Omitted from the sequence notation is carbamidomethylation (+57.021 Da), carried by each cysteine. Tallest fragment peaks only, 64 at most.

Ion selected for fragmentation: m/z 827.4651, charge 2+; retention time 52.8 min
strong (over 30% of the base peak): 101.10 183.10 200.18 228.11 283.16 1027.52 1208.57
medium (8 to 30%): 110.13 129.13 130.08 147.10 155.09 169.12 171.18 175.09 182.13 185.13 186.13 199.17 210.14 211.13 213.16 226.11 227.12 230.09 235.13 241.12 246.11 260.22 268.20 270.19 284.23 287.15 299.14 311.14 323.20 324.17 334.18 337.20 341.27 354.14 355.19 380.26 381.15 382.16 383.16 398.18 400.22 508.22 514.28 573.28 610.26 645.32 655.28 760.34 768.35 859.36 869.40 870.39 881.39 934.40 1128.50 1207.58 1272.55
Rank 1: QVIGQTPAVDNSALIK, almost certain
Modified residues: none; Elemental formula: C72H124N20O24; Theoretical neutral mass: 1652.9097 Da; Precursor error: +3.6 ppm; Explained intensity: 43%; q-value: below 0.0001; Order not fixed by the main ion series: Q1-V2, P7-A8, N11-L14
Assigned peaks: 101.10 is a1, 129.13 is y1-H2O, 147.10 is y1, 200.18 is a2, 210.14 is b2-H2O, 228.11 is b2, 260.22 is y2, 323.20 is b3-H2O, 324.17 is b3-NH3, 341.27 is b3, 380.26 is b4-H2O, 381.15 is b4-NH3, 398.18 is b4, 508.22 is b5-H2O, 514.28 is y5-NH3 or y10 2+, 610.26 is b6-NH3, 645.32 is y6, 760.34 is y7, 859.36 is y8, 1027.52 is y10, 1128.50 is y11

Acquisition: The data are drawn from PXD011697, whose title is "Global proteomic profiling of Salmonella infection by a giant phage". The sample is from Salmonella phage SPN3US. Sample details: material: cells; medium: M9CA medium with glucose. Proteolytic enzyme: trypsin. The instrument used was Orbitrap Fusion Lumos. Fragment masses are of low resolution, good to about 0.5 m/z.